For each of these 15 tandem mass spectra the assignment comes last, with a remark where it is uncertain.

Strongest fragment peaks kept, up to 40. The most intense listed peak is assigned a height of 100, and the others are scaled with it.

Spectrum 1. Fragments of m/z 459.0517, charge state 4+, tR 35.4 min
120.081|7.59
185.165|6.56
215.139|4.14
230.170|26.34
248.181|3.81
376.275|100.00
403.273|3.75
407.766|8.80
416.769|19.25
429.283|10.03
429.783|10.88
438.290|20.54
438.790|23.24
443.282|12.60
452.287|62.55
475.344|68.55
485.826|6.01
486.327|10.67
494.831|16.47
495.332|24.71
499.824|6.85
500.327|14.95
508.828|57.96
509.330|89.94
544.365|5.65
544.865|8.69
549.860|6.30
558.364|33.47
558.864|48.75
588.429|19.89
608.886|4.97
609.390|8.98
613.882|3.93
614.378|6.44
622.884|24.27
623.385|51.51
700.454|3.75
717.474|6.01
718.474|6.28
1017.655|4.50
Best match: no confident match

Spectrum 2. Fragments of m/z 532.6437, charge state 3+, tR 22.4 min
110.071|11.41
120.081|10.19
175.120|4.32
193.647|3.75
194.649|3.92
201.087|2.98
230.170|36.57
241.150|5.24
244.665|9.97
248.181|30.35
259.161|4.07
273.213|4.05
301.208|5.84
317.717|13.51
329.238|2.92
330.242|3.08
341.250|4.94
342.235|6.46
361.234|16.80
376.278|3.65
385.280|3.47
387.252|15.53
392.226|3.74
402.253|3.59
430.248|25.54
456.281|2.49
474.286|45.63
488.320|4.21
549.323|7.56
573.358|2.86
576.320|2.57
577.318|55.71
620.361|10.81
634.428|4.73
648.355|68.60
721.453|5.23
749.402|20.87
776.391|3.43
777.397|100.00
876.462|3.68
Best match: (tmt)-AEFAERSVTK(tmt)
Estimated confidence: possible
Could also be: -
Ions assigned:
110.071|11.41 ?
120.081|10.19 imm(F)
175.120|4.32 ?
193.647|3.75 ?
194.649|3.92 ?
201.087|2.98 AE internal
230.170|36.57 cleaved tag
241.150|5.24 ?
244.665|9.97 ?
248.181|30.35 ?
259.161|4.07 ?
273.213|4.05 a1
301.208|5.84 b1
317.717|13.51 ?
329.238|2.92 ?
330.242|3.08 ?
341.250|4.94 ?
342.235|6.46 ?
361.234|16.80 ?
376.278|3.65 y1
385.280|3.47 ?
387.252|15.53 ?
392.226|3.74 ?
402.253|3.59 a2
430.248|25.54 b2
456.281|2.49 ?
474.286|45.63 ?
488.320|4.21 ?
549.323|7.56 a3
573.358|2.86 ?
576.320|2.57 ?
577.318|55.71 b3
620.361|10.81 a4
634.428|4.73 ?
648.355|68.60 b4
721.453|5.23 ?
749.402|20.87 a5
776.391|3.43 ?
777.397|100.00 b5
876.462|3.68 ?

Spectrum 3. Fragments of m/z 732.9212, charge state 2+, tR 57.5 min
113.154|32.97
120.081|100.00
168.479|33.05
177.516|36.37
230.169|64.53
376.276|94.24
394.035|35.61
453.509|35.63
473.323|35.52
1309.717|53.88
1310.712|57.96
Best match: no confident match

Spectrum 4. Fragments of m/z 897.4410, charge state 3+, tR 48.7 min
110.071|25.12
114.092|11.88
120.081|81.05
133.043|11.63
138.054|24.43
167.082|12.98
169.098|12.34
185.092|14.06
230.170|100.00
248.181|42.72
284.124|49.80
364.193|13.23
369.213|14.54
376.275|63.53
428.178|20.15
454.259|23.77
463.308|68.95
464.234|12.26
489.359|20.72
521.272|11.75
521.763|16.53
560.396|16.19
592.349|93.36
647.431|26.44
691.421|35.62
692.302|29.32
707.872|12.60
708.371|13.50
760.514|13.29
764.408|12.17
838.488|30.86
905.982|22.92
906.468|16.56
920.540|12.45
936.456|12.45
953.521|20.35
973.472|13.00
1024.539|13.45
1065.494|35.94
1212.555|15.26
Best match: (tmt)-TC(cam)SNPFEFPSQDMC(cam)LSALK(tmt)
Estimated confidence: confident
Could also be: -
Precursor mass error: +2.1 ppm | Share of listed intensity explained: 38% | Bond coverage: 8 of 18 | Protein's organism: Homo sapiens
Ions assigned:
110.071|25.12 ?
114.092|11.88 ?
120.081|81.05 imm(F)
133.043|11.63 imm(C(cam))
138.054|24.43 ?
167.082|12.98 ?
169.098|12.34 ?
185.092|14.06 ?
230.170|100.00 cleaved tag
248.181|42.72 ?
284.124|49.80 ?
364.193|13.23 ?
369.213|14.54 ?
376.275|63.53 y1
428.178|20.15 PSQD internal
454.259|23.77 ?
463.308|68.95 ?
464.234|12.26 ?
489.359|20.72 y2
521.272|11.75 ?
521.763|16.53 ?
560.396|16.19 y3
592.349|93.36 ?
647.431|26.44 y4
691.421|35.62 ?
692.302|29.32 ?
707.872|12.60 ?
708.371|13.50 ?
760.514|13.29 y5
764.408|12.17 ?
838.488|30.86 ?
905.982|22.92 ?
906.468|16.56 ?
920.540|12.45 y6
936.456|12.45 ?
953.521|20.35 ?
973.472|13.00 ?
1024.539|13.45 ?
1065.494|35.94 b7
1212.555|15.26 b8

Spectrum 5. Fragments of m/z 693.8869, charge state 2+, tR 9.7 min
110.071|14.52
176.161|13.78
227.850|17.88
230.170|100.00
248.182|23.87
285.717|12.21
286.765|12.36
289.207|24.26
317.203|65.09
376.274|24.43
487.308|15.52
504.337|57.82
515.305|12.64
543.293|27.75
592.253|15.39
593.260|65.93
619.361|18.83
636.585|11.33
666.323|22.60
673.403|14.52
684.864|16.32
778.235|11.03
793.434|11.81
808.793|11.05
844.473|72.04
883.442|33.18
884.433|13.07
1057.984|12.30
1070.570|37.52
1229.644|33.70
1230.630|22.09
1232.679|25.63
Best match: (tmt)-SPEPQDQK(tmt)
Estimated confidence: likely
Could also be: -
Ions assigned:
110.071|14.52 ?
176.161|13.78 ?
227.850|17.88 ?
230.170|100.00 cleaved tag
248.182|23.87 ?
285.717|12.21 ?
286.765|12.36 ?
289.207|24.26 a1
317.203|65.09 b1
376.274|24.43 y1
487.308|15.52 y2-NH3
504.337|57.82 y2
515.305|12.64 a3
543.293|27.75 b3
592.253|15.39 ?
593.260|65.93 ?
619.361|18.83 y3
636.585|11.33 ?
666.323|22.60 ?
673.403|14.52 ?
684.864|16.32 ?
778.235|11.03 ?
793.434|11.81 ?
808.793|11.05 ?
844.473|72.04 y5
883.442|33.18 b6
884.433|13.07 ?
1057.984|12.30 ?
1070.570|37.52 y7
1229.644|33.70 ?
1230.630|22.09 ?
1232.679|25.63 ?

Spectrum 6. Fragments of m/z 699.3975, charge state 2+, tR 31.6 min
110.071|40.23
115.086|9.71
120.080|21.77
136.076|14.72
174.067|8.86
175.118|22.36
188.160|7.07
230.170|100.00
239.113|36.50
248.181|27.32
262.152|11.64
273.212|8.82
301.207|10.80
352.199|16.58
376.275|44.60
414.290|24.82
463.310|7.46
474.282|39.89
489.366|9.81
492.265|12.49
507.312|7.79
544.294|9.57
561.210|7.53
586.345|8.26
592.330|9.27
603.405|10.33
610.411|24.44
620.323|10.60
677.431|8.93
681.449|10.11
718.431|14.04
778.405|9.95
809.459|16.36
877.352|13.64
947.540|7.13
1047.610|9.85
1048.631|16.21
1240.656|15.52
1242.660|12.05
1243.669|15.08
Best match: (tmt)-FDQTGLMK(tmt)
Estimated confidence: probable
Could also be: -
Precursor mass error: +1.0 ppm | Share of listed intensity explained: 32% | Bond coverage: 6 of 7 | Protein's organism: Homo sapiens
Ions assigned:
110.071|40.23 ?
115.086|9.71 ?
120.080|21.77 imm(F)
136.076|14.72 ?
174.067|8.86 ?
175.118|22.36 ?
188.160|7.07 ?
230.170|100.00 cleaved tag
239.113|36.50 ?
248.181|27.32 ?
262.152|11.64 ?
273.212|8.82 ?
301.207|10.80 ?
352.199|16.58 ?
376.275|44.60 y1
414.290|24.82 ?
463.310|7.46 ?
474.282|39.89 ?
489.366|9.81 ?
492.265|12.49 b2
507.312|7.79 y2
544.294|9.57 ?
561.210|7.53 ?
586.345|8.26 ?
592.330|9.27 a3
603.405|10.33 ?
610.411|24.44 ?
620.323|10.60 b3
677.431|8.93 y4
681.449|10.11 ?
718.431|14.04 ?
778.405|9.95 b5
809.459|16.36 ?
877.352|13.64 ?
947.540|7.13 ?
1047.610|9.85 ?
1048.631|16.21 ?
1240.656|15.52 ?
1242.660|12.05 ?
1243.669|15.08 ?

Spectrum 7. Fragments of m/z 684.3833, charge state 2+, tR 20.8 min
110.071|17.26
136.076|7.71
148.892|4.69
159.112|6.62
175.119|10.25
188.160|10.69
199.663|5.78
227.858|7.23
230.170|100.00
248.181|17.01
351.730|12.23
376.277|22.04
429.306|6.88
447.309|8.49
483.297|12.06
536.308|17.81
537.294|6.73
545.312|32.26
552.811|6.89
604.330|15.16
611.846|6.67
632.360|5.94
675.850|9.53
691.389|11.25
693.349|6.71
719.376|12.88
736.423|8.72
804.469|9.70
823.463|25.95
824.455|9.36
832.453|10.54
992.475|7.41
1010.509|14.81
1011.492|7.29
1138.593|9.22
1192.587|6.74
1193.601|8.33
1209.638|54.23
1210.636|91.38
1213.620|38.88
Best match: unidentified

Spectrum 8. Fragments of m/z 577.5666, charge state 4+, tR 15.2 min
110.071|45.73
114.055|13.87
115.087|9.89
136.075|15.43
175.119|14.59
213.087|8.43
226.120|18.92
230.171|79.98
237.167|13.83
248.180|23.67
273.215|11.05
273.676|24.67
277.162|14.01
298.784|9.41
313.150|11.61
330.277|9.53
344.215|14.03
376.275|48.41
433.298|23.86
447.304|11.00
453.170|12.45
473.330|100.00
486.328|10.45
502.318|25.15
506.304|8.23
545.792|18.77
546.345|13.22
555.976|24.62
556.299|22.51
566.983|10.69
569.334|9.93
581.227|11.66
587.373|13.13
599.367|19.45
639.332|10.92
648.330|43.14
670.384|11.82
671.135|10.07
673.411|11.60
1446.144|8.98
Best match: (ac)-ASDHQTQAGK(tmt)PQSLNPK(tmt)
Estimated confidence: probable
Could also be: -
Precursor mass error: -0.5 ppm | Share of listed intensity explained: 49% | Bond coverage: 7 of 16 | Protein's organism: Homo sapiens
Ions assigned:
110.071|45.73 imm(H)
114.055|13.87 b1
115.087|9.89 ?
136.075|15.43 ?
175.119|14.59 ?
213.087|8.43 ?
226.120|18.92 ?
230.171|79.98 cleaved tag
237.167|13.83 y2²⁺
248.180|23.67 ?
273.215|11.05 ?
273.676|24.67 ?
277.162|14.01 ?
298.784|9.41 ?
313.150|11.61 PQS internal
330.277|9.53 ?
344.215|14.03 ?
376.275|48.41 y1
433.298|23.86 ?
447.304|11.00 ?
453.170|12.45 b4
473.330|100.00 y2
486.328|10.45 ?
502.318|25.15 ?
506.304|8.23 ?
545.792|18.77 ?
546.345|13.22 ?
555.976|24.62 ?
556.299|22.51 ?
566.983|10.69 ?
569.334|9.93 ?
581.227|11.66 b5
587.373|13.13 y3
599.367|19.45 ?
639.332|10.92 b10-H2O²⁺
648.330|43.14 b10²⁺
670.384|11.82 ?
671.135|10.07 ?
673.411|11.60 ?
1446.144|8.98 ?

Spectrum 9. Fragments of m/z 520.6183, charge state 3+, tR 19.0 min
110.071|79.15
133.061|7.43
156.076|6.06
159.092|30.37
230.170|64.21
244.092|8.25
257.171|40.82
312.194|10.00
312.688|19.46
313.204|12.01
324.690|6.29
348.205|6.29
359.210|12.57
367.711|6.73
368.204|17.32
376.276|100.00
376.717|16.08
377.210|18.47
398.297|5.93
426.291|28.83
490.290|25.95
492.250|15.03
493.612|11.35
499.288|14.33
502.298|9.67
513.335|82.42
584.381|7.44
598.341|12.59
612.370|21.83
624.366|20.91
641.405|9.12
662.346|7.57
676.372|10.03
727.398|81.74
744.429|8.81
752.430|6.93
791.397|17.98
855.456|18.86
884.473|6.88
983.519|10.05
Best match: (tmt)-M(ox)TMPVNGAHK(tmt)
Estimated confidence: unlikely
Could also be: -
Ions assigned:
110.071|79.15 imm(H)
133.061|7.43 ?
156.076|6.06 ?
159.092|30.37 ?
230.170|64.21 cleaved tag
244.092|8.25 ?
257.171|40.82 y2²⁺
312.194|10.00 ?
312.688|19.46 y4-NH3²⁺
313.204|12.01 ?
324.690|6.29 ?
348.205|6.29 ?
359.210|12.57 ?
367.711|6.73 ?
368.204|17.32 ?
376.276|100.00 y1
376.717|16.08 ?
377.210|18.47 b1
398.297|5.93 ?
426.291|28.83 ?
490.290|25.95 ?
492.250|15.03 ?
493.612|11.35 ?
499.288|14.33 precursor-CH4SO³⁺
502.298|9.67 ?
513.335|82.42 y2
584.381|7.44 y3
598.341|12.59 ?
612.370|21.83 ?
624.366|20.91 y4-NH3
641.405|9.12 y4
662.346|7.57 ?
676.372|10.03 ?
727.398|81.74 ?
744.429|8.81 ?
752.430|6.93 ?
791.397|17.98 ?
855.456|18.86 ?
884.473|6.88 ?
983.519|10.05 b8-CH4SO

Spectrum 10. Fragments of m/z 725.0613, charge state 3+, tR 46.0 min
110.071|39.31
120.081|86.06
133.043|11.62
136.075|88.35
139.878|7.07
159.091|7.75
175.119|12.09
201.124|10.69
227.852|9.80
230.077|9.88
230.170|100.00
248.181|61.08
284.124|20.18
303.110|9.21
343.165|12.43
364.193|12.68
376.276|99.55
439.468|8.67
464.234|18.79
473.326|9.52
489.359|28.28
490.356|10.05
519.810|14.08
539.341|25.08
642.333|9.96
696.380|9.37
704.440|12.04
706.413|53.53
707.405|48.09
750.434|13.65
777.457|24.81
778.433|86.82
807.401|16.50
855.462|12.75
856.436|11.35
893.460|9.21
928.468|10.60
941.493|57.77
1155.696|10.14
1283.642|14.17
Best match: (tmt)-LYSNAYLNDLAGC(cam)IK(tmt)
Estimated confidence: probable
Could also be: -
Precursor mass error: -1.6 ppm | Share of listed intensity explained: 57% | Bond coverage: 8 of 14 | Protein's organism: Homo sapiens
Ions assigned:
110.071|39.31 ?
120.081|86.06 ?
133.043|11.62 imm(C(cam))
136.075|88.35 imm(Y)
139.878|7.07 ?
159.091|7.75 ?
175.119|12.09 ?
201.124|10.69 ?
227.852|9.80 ?
230.077|9.88 ND internal
230.170|100.00 cleaved tag
248.181|61.08 ?
284.124|20.18 ?
303.110|9.21 ?
343.165|12.43 ?
364.193|12.68 ?
376.276|99.55 y1
439.468|8.67 ?
464.234|18.79 ?
473.326|9.52 ?
489.359|28.28 y2
490.356|10.05 ?
519.810|14.08 ?
539.341|25.08 ?
642.333|9.96 ?
696.380|9.37 ?
704.440|12.04 ?
706.413|53.53 y4
707.405|48.09 b4
750.434|13.65 a5
777.457|24.81 y5
778.433|86.82 b5
807.401|16.50 ?
855.462|12.75 ?
856.436|11.35 ?
893.460|9.21 ?
928.468|10.60 ?
941.493|57.77 b6
1155.696|10.14 ?
1283.642|14.17 b9

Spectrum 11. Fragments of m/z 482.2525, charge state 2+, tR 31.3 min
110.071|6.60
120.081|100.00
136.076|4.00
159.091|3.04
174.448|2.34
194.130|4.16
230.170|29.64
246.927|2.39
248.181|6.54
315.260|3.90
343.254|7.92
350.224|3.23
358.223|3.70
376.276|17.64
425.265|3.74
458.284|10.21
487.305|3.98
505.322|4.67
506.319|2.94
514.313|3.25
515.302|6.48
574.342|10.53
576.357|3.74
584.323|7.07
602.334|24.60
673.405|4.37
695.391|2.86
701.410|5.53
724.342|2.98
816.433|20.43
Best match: no peptide assigned

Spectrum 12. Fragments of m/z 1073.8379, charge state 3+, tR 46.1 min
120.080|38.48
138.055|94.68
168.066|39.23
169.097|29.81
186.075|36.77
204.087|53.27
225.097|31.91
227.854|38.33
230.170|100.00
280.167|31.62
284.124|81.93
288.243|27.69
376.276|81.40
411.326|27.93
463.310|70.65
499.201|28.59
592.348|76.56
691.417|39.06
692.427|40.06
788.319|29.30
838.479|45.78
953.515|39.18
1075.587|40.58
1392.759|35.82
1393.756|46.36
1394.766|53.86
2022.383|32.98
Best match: unidentified

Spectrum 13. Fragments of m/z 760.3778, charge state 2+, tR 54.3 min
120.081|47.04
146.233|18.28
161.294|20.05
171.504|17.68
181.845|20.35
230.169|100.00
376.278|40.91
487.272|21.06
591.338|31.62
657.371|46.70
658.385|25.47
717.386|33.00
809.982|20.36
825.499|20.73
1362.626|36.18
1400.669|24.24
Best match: unknown

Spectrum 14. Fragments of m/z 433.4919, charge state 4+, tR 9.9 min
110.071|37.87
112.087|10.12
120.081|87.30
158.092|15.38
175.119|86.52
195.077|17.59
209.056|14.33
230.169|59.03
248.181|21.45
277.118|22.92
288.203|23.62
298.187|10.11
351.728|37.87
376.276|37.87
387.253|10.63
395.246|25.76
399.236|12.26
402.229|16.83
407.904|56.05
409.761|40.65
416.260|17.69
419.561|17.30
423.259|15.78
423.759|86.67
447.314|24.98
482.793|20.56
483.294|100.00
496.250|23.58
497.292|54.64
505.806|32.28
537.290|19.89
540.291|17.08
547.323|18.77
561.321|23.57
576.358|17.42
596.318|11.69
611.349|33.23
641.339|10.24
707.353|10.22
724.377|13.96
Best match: no peptide assigned

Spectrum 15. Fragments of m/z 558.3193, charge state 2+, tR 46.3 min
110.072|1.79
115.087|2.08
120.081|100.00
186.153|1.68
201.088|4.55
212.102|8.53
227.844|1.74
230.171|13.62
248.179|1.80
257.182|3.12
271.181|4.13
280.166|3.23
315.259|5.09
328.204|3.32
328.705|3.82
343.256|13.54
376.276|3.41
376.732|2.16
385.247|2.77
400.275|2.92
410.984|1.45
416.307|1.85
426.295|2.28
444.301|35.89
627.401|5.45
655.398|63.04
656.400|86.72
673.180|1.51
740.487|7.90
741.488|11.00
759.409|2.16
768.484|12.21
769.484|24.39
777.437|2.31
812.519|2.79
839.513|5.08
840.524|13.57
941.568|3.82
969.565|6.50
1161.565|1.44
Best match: unknown

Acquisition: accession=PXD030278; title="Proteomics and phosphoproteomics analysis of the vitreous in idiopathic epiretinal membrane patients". Biological source: Homo sapiens. Recorded for this sample: material: vitreous humor. Peptides were produced with trypsin as the protease. Recorded with HCD fragmentation (instrument: Orbitrap Exploris 480).